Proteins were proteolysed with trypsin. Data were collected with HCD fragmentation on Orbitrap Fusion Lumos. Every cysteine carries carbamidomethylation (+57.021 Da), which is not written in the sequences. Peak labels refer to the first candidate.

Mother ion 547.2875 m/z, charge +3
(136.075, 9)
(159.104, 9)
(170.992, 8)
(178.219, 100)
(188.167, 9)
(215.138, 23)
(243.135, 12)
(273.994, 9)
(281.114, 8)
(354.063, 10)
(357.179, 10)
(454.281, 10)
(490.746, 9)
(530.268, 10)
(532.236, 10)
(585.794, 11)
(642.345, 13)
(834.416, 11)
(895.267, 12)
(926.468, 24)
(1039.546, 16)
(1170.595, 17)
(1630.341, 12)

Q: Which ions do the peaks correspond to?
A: 215.138 (a2); 243.135 (b2); 357.179 (b3); 454.281 (y4); 585.794 (y9 2+); 642.345 (y10 2+); 926.468 (y7); 1039.546 (y8); 1170.595 (y9)

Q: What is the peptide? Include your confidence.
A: LENLMLDK[GG]DGHIK (prob. 0.98)

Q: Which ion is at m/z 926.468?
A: Peak m/z 926.468 -> y7: the last 7 residues (DKDGHIK), charge 1+.

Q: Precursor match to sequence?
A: Computed m/z 547.2873, giving +0.4 ppm error.